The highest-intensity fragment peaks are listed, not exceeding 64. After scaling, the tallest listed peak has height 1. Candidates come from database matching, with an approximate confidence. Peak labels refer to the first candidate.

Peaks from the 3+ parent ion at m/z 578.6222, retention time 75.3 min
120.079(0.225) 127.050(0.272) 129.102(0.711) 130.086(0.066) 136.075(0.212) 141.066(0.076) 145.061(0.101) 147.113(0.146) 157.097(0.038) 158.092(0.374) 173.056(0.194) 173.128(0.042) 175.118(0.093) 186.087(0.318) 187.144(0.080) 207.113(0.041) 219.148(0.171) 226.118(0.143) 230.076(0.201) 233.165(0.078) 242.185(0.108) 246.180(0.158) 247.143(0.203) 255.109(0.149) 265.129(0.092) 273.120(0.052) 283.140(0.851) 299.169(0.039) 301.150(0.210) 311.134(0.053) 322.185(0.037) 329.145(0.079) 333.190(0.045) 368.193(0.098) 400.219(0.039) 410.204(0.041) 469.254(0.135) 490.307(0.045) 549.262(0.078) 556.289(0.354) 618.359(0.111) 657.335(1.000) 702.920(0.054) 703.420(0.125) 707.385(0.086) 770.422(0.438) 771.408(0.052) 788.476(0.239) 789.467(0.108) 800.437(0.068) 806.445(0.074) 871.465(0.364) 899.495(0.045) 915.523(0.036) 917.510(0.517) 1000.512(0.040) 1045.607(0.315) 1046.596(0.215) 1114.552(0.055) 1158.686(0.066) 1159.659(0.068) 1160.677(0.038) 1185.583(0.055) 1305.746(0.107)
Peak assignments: 657.335 y5 | 770.422 y6 | 158.092 a2 | 871.465 y7 | 556.289 y4 | 186.087 b2 | 120.079 immonium F | 136.075 immonium Y | 255.109 b3-H2O | 469.254 y3 | 368.193 b4-H2O | 175.118 y1 | 549.262 b5 | 1185.583 y10 | 1114.552 y9 | 273.120 b3 | 1000.512 y8 | 322.185 y2
Sequence: NASLYANETLTSFFR, secure
Chemical formula: C78H116N20O25; Precursor error: +1.6 ppm; From protein: CAC2 (cac2, A0A8S9A1E3); Residues: 321-335; Protein's organism: Sordaria macrospora; Precursor neutral mass: 1732.845 Da
Probable co-eluting peptide: GDGVVFLKEGIQMIVK (3+), giving 147.113 y1 | 173.056 b2 | 230.076 b3 | 246.180 y2 | 329.145 b4 | 490.307 y4 | 917.510 y8 | 1045.607 y9 | 1158.686 y10

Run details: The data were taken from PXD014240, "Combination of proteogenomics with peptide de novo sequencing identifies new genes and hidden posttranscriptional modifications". The sample comes from Sordaria macrospora. Sample conditions: strain: R19027 (wild type); genotype: wild type; genome: PRJNA391581; material: mycelium; time: 7 days; medium: BMM liquid medium; method: trypsin digestion, pH 8. Protease: trypsin.